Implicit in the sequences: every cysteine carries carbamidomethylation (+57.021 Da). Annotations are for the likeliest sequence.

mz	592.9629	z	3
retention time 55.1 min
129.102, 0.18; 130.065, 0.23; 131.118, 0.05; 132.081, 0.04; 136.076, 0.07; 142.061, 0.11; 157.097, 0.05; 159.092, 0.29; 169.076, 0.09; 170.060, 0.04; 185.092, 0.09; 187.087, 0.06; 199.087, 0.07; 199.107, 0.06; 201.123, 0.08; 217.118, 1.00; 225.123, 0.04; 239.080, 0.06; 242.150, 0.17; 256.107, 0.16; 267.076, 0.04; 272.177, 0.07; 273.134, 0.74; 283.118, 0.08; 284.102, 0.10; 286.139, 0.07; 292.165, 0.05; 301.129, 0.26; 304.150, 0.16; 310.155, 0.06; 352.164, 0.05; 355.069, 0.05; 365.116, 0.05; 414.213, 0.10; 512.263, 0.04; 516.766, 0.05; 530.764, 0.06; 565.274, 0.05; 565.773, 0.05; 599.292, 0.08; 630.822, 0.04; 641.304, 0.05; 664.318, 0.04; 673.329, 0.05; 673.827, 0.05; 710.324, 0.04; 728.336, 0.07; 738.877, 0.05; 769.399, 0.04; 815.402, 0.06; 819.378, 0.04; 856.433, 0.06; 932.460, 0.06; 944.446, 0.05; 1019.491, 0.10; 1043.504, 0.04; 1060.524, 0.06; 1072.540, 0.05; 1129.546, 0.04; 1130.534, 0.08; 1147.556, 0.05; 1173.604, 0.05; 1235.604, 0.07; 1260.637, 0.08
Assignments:
217.118: y2 +PT
304.150: y3 +S
815.402: y8
944.446: y9 +E
1072.540: y10 +K
1235.604: y11 +Y
738.877: y13++ +IQ
301.129: b2 +NW
414.213: b3 +I
1019.491: b8
199.107: y2-H2O
286.139: y3-H2O
673.329: y12-H2O++
673.827: y12-NH3++
283.118: b2-H2O
284.102: b2-NH3
273.134: a2
157.097: internal SP-CO
185.092: internal SP
201.123: internal LS
242.150: internal IQ
292.165: internal YK
136.076: Y immonium
159.092: W immonium
Rank 1: NWIQYKEGFGHLSPT (99%)
Modified residues: none; Mass error: +2.1 ppm; Intensity explained: 59%; From protein: Fibrinogen gamma chain (FGG, P02679); Position in protein: 233-247; Termini: one end was not made by the enzyme; Residues the ladder does not order: N1-W2, F9-L12, P14-T15

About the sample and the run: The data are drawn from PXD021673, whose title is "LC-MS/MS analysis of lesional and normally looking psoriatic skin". Sample: Homo sapiens. For digestion, trypsin was used. Instrument = Q Exactive; fragmentation = HCD.